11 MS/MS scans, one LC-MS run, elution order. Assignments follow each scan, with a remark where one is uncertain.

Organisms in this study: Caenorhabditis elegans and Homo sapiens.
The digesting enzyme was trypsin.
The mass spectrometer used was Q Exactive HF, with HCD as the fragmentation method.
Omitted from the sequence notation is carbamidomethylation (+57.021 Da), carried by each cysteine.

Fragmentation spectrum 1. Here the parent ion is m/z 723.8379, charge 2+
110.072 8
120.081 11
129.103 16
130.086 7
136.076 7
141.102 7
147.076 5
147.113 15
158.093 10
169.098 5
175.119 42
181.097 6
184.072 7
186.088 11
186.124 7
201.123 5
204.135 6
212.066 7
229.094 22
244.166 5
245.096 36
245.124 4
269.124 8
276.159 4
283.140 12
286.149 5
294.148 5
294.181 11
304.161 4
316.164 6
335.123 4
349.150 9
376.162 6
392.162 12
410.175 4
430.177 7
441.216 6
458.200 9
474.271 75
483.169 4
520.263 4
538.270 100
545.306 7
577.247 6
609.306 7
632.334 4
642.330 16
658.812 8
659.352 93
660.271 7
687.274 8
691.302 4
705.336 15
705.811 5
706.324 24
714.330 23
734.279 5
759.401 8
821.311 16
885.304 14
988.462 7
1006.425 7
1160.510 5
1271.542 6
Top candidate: ERGDNDEQVVER isolated at M+1, almost certain
Modifications: none; Intensity explained: 17%; Backbone bonds with an ion: 6 of 11; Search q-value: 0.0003
What each peak is:
158.093,y1-NH3
175.119,y1
269.124,b2-NH3
286.149,b2
304.161,y2
458.200,b4
658.812,y11²⁺
687.274,b6
714.330,precursor-H2O²⁺
759.401,y6
988.462,y8
1160.510,y10
1271.542,b11

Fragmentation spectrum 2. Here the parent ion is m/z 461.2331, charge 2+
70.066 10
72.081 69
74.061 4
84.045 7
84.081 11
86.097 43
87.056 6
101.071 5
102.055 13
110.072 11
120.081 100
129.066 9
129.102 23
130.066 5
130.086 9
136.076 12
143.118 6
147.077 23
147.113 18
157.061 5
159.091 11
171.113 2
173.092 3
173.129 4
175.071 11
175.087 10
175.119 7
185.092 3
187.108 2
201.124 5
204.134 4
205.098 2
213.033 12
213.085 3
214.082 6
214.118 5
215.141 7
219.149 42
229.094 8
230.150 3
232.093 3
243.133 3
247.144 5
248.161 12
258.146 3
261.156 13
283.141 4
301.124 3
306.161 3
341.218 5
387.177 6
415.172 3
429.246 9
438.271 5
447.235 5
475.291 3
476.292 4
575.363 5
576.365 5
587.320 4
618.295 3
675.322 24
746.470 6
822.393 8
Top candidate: VFGGNWNK, almost certain
Modifications: none; Intensity explained: 53%; Backbone bonds with an ion: 6 of 7; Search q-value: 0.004; Termini: one end was not made by the enzyme
What each peak is:
72.081,V immonium
84.081,K-NH3 immonium
87.056,N immonium
120.081,F immonium
129.102,y1-H2O
130.086,y1-NH3
147.113,y1
159.091,W immonium
205.098,int FG
219.149,a2
229.094,int GGN
247.144,b2
261.156,y2
415.172,int NWN
447.235,y3
618.295,y5
675.322,y6
822.393,y7

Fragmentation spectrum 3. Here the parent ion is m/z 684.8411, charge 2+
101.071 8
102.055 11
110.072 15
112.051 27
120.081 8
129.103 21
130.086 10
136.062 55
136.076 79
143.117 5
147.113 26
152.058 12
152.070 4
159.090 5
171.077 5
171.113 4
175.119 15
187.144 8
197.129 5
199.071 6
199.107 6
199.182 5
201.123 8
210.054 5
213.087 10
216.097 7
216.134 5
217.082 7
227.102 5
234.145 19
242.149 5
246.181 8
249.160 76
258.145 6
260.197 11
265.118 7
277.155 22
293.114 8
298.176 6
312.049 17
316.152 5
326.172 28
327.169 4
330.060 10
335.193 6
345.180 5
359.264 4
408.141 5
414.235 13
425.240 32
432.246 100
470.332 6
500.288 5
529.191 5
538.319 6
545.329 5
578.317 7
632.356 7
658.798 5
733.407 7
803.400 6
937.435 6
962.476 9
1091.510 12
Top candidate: LYEDNTSIPTSK isolated at M+1, almost certain
Modifications: none; Intensity explained: 54%; Backbone bonds with an ion: 9 of 11; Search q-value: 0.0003
What each peak is:
102.055,E immonium
129.103,y1-H2O
130.086,y1-NH3
136.076,Y immonium
147.113,y1
171.113,int PT-CO
199.107,int PT
201.123,int SI
216.097,int NT
216.134,y2-H2O
234.145,y2
249.160,a2
265.118,int YE-CO
277.155,b2
293.114,int YE
298.176,int SIP
335.193,y3
408.141,int YED
414.235,y4-H2O
432.246,y4
545.329,y5
632.356,y6
733.407,y7
962.476,y9

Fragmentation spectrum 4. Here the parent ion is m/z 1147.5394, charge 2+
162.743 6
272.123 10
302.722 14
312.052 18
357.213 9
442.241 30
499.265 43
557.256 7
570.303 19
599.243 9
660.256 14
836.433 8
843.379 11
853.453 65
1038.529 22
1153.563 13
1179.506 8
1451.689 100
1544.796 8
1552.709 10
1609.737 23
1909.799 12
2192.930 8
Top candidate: VGDIGDQGTP[Oxidation]GQDGQP[Oxidation]GLAGPP[Oxidation]GR, less likely
What each peak is:
272.123,b3
442.241,y4
499.265,y5
557.256,b6
570.303,y6
599.243,int P[Oxidation]GQDGQ
836.433,y9-NH3
843.379,b9
853.453,y9
1038.529,y11
1153.563,y12
1451.689,y15
1552.709,y16
1609.737,y17

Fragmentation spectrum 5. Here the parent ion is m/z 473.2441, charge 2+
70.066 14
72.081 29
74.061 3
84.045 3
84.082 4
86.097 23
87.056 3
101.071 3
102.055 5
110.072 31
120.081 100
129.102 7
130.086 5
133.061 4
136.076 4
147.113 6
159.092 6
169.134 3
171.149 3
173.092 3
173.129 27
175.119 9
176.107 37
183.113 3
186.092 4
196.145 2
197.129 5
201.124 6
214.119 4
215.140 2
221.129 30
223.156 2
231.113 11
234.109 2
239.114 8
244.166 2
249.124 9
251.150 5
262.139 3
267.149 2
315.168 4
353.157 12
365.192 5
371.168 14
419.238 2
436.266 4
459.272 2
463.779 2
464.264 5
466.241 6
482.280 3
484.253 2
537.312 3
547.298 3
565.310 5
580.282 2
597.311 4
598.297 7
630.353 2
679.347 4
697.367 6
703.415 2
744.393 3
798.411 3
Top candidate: FTVNLHTN, almost certain
Modifications: none; Intensity explained: 69%; Backbone bonds with an ion: 7 of 7; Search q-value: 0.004; Termini: one end was not made by the enzyme
What each peak is:
72.081,V immonium
74.061,T immonium
86.097,L/I immonium
87.056,N immonium
110.072,H immonium
120.081,F immonium
133.061,y1
173.129,int TV-CO
183.113,int TV-H2O
201.124,int TV
214.119,int VN
221.129,a2
223.156,int LH-CO
231.113,b2-H2O
234.109,y2
239.114,int HT
249.124,b2
251.150,int LH
315.168,int TVN
353.157,y3-H2O
365.192,int NLH
371.168,y3
464.264,int VNLH
466.241,y4-H2O
484.253,y4
580.282,y5-H2O
598.297,y5
679.347,y6-H2O
697.367,y6
798.411,y7

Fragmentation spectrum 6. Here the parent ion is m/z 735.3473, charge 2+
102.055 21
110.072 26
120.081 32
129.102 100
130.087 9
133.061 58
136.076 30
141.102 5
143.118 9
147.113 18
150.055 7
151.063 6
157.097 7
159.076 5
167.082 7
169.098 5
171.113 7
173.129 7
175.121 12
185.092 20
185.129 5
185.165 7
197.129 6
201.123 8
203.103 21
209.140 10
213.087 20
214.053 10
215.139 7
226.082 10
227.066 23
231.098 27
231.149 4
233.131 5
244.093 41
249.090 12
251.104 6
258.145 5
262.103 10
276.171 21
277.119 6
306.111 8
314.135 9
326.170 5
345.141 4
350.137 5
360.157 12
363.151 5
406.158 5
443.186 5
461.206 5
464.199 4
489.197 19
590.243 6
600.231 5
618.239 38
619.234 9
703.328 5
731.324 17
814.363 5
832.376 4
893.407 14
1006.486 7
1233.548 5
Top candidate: FKPDFEEITTEN, almost certain
Modifications: none; Intensity explained: 35%; Backbone bonds with an ion: 6 of 11; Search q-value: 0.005; Termini: one end was not made by the enzyme
What each peak is:
102.055,E immonium
120.081,F immonium
133.061,y1
244.093,y2-H2O
262.103,y2
276.171,b2
345.141,y3-H2O
360.157,int PDF
363.151,y3
464.199,y4
489.197,int PDFE
618.239,int PDFEE
731.324,int PDFEEI
893.407,b7
1006.486,b8

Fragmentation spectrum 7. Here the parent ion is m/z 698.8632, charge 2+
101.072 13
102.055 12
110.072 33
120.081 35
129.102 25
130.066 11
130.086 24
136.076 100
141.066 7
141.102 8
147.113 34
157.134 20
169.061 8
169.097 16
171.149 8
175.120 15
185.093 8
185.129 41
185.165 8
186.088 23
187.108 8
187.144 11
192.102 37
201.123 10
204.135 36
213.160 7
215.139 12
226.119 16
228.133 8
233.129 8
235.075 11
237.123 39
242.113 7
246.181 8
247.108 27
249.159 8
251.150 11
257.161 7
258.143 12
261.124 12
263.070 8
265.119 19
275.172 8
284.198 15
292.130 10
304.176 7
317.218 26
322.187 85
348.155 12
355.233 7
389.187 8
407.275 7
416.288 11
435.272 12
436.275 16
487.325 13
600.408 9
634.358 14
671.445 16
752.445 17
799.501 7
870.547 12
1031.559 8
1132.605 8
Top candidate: YTTCAQ[Deamidated]ALAVIGK, more likely than not
What each peak is:
129.102,y1-H2O
130.086,y1-NH3
136.076,Y immonium
147.113,y1
187.108,y2-NH3
204.135,y2
237.123,a2
247.108,b2-H2O
265.119,b2
284.198,int LAV
317.218,y3
348.155,b3-H2O
355.233,int ALAV
416.288,y4
487.325,y5
600.408,y6
671.445,y7
1031.559,y10
1132.605,y11

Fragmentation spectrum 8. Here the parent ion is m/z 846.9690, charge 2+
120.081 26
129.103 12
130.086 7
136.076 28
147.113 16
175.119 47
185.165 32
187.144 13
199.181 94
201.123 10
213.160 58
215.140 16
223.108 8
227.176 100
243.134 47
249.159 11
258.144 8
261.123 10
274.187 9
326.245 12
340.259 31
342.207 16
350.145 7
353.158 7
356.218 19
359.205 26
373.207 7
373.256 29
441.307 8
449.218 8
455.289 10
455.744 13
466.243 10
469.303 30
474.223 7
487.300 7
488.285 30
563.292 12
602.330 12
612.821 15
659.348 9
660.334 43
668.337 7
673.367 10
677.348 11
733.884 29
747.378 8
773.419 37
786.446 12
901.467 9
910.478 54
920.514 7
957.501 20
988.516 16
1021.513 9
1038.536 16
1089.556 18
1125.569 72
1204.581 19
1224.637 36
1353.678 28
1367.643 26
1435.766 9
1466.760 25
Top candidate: LILEVSQHLGDN[Deamidated]VVR, highly likely
Modifications: deamidation on N12; Intensity explained: 64%; Backbone bonds with an ion: 12 of 14; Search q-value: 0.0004
What each peak is:
175.119,y1
199.181,a2
215.140,int LE-CO
227.176,b2
243.134,int LE
274.187,y2
340.259,b3
353.158,int SQH
356.218,int ILE
373.256,y3
441.307,a4
455.289,int ILEV
455.744,y8²⁺
466.243,int SQHL
469.303,b4
488.285,y4
563.292,y10²⁺
612.821,y11²⁺
660.334,y6
668.337,y12-H2O²⁺
677.348,y12²⁺
733.884,y13²⁺
773.419,y7
910.478,y8
920.514,b8
1021.513,y9-NH3
1038.536,y9
1125.569,y10
1224.637,y11
1353.678,y12
1466.760,y13

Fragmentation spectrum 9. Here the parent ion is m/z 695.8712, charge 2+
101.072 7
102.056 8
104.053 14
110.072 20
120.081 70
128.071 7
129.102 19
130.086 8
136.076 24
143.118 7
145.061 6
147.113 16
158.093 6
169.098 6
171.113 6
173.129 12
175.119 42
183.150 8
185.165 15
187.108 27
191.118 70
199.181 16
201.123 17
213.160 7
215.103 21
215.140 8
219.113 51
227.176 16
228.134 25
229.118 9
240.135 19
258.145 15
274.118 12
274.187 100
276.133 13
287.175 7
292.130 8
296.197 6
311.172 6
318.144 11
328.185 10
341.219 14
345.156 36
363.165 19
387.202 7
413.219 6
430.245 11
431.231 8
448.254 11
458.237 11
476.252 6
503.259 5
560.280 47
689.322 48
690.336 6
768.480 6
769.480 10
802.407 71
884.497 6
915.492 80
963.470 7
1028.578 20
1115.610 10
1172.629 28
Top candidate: AFGSILLEGNDVR, almost certain
Modifications: none; Intensity explained: 74%; Backbone bonds with an ion: 10 of 12; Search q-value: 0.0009; Termini: one end was not made by the enzyme
What each peak is:
102.056,E immonium
120.081,F immonium
145.061,int GS
158.093,y1-NH3
173.129,int SI-CO
175.119,y1
187.108,int DV-CO
191.118,a2
199.181,int IL-CO
201.123,int SI
215.103,int DV
219.113,b2
227.176,int IL
240.135,int GSI-H2O
258.145,int GSI
274.118,int FGS-H2O
274.187,y2
276.133,b3
292.130,int FGS
345.156,b4-H2O
363.165,b4
448.254,a5
458.237,b5-H2O
476.252,b5
503.259,y4
560.280,y5
689.322,y6
802.407,y7
915.492,y8
1028.578,y9
1115.610,y10
1172.629,y11

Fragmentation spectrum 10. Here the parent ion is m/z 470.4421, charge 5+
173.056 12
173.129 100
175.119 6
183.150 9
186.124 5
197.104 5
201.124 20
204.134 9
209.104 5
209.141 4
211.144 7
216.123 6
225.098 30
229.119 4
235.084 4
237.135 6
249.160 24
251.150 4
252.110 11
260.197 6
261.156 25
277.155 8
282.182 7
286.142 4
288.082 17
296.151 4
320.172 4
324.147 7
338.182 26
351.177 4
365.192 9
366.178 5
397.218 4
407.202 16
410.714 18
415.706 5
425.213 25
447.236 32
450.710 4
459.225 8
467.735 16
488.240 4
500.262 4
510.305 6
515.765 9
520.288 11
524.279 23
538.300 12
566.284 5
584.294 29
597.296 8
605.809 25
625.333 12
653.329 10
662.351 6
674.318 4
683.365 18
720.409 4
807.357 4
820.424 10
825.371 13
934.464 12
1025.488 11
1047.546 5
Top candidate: SISHLSIDGDLYLNHVHWGGK, almost certain
Modifications: none; Intensity explained: 87%; Backbone bonds with an ion: 14 of 20; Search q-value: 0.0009; Termini: one end was not made by the enzyme
What each peak is:
173.056,int DG
173.129,a2
186.124,y2-H2O
197.104,int SH-CO
201.124,b2
204.134,y2
209.141,int HV-CO
225.098,int SH
229.119,int ID
237.135,int HV
249.160,int LY-CO
251.150,int HL
252.110,int NH
261.156,y3
277.155,int LY
286.142,int IDG
288.082,int DGD
296.151,int HW-CO
320.172,int ISH-H2O
324.147,int HW
338.182,int ISH
351.177,int NHV
365.192,int LNH
397.218,a4
407.202,b4-H2O
410.714,y7²⁺
425.213,b4
447.236,y4
459.225,y8-NH3²⁺
467.735,y8²⁺
488.240,int NHVH
510.305,a5
515.765,y9-NH3²⁺
520.288,b5-H2O
524.279,y9²⁺
538.300,b5
584.294,y5
597.296,y10-NH3²⁺
605.809,y10²⁺
625.333,b6
662.351,y11²⁺
683.365,y6
720.409,b7-H2O
820.424,y7
934.464,y8
1025.488,b10
1047.546,y9

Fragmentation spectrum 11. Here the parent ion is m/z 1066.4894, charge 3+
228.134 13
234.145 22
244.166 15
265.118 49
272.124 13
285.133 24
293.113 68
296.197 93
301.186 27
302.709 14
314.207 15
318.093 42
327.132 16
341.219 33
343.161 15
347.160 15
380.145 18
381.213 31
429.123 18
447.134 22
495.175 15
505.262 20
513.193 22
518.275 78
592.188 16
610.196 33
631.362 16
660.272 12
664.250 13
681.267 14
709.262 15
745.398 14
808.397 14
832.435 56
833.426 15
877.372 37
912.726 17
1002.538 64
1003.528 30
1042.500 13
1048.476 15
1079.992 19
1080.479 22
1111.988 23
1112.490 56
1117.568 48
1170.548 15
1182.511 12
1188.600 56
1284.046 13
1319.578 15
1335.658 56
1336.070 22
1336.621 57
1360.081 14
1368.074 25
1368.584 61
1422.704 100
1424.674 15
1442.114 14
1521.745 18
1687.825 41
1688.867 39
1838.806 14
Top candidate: ITVFPANDDPLNRVEQCTM[Oxidation]TPCDQTEK isolated at M+2, more likely than not; alternatively ITVFPANDDPLN[Deamidated]RVEQCTM[Oxidation]TPCDQTEK isolated at M+1, less likely
The extra dalton could be deamidation or an isotope peak.
What each peak is (best match):
296.197,b3-H2O
314.207,b3
505.262,y4
832.435,b15-H2O²⁺
877.372,y7
1079.992,y18-CH4SO²⁺
1111.988,y18²⁺
1112.490,y18²⁺ isotope
1284.046,y21²⁺
1319.578,y22²⁺
1368.074,y23²⁺
1368.584,y23²⁺ isotope